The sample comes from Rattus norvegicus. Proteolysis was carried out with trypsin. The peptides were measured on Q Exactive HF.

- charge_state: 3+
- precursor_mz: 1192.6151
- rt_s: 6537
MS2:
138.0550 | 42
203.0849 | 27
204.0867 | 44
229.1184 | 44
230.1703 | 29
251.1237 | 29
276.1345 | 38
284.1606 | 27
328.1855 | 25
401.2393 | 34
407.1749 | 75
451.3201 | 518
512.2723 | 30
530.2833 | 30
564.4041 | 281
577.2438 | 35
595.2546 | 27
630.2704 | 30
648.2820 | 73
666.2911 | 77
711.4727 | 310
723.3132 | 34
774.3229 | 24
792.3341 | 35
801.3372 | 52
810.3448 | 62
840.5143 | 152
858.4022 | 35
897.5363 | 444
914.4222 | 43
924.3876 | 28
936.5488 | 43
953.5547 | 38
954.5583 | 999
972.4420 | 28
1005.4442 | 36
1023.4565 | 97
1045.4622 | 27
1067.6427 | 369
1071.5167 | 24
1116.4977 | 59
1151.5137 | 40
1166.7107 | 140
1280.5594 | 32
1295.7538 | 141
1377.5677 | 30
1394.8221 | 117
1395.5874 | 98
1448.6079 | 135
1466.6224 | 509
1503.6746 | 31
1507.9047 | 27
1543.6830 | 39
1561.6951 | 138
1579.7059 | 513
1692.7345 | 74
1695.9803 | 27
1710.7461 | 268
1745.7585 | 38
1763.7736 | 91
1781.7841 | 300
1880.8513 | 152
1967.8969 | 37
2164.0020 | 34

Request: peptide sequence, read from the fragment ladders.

The neutral mass calculated from the precursor m/z 1192.6151 and charge 3+ is 3574.823 Da.

y ions: C-terminus first, starting mass water plus a proton (19.018):
y1 451.3201: +432.3023 = K(+304.21)
y2 564.4041: +113.0840 = L/I
y3 711.4727: +147.0686 = F
y4 840.5143: +129.0416 = E
y5 897.5363: +57.0220 = G
y6 954.5583: +57.0220 = G
y7 1067.6427: +113.0844 = L/I
y8 1166.7107: +99.0680 = V
y9 1295.7538: +129.0431 = E
y10 1394.8221: +99.0683 = V
y11 1507.9047: +113.0826 = L/I
y13 1695.9803: +188.0756 = a gap that may be G + M, or S + T (this step gives no order)
Mass difference, last y ion to MH+: 1879.85 = an unresolved gap

b fragments, read from the N-terminus, starting with one proton (1.007):
b? 407.1749: +406.1676 = an unresolved gap
b? 595.2546: +188.0797 = a gap that may be G + M, or S + T (this step gives no order)
b? 666.2911: +71.0365 = A
b? 723.3132: +57.0221 = G
b? 810.3448: +87.0316 = S
b? 924.3876: +114.0428 = a gap consistent with N, or G + G
b? 1023.4565: +99.0689 = V
b? 1151.5137: +128.0572 = Q
b? 1280.5594: +129.0457 = E
b? 1395.5874: +115.0280 = D
b? 1466.6224: +71.0350 = A
b? 1579.7059: +113.0835 = L/I
b? 1710.7461: +131.0402 = M
b? 1781.7841: +71.0380 = A
b? 1880.8513: +99.0672 = V
b? 1967.8969: +87.0456 = S

Joining the ladders at b 1967.8969 and y 1507.9047: 101.04 = T

Partial sequence: (406.1676 Da)(188.0797 Da)AGS(114.0428 Da)VQEDALMAVSTLVEVLGGEFLK(+304.21). Read L as L or I.

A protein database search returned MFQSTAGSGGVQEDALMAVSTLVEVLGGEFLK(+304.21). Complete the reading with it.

406.1676 = MFQ (calculated 406.167)
188.0797 = ST (calculated 188.080)
114.0428 = GG (calculated 114.043)
Peptide mass: 3574.822 Da (calculated).

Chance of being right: 0.99
Fragment ions:
203.0849,int MA
229.1184,int VE
251.1237,a2
276.1345,int FQ
328.1855,int VEV
401.2393,int VSTL
407.1749,b3
451.3201,y1
564.4041,y2
577.2438,b5-H2O
595.2546,b5
648.2820,b6-H2O
666.2911,b6
711.4727,y3
723.3132,b7
792.3341,b8-H2O
810.3448,b8
840.5143,y4
897.5363,y5
924.3876,b10
936.5488,y6-H2O
954.5583,y6
1005.4442,b11-H2O
1023.4565,b11
1067.6427,y7
1151.5137,b12
1166.7107,y8
1280.5594,b13
1295.7538,y9
1377.5677,b14-H2O
1394.8221,y10
1395.5874,b14
1448.6079,b15-H2O
1466.6224,b15
1507.9047,y11
1561.6951,b16-H2O
1579.7059,b16
1692.7345,b17-H2O
1695.9803,y13
1710.7461,b17
1763.7736,b18-H2O
1781.7841,b18
1880.8513,b19
1967.8969,b20
2164.0020,b22-H2O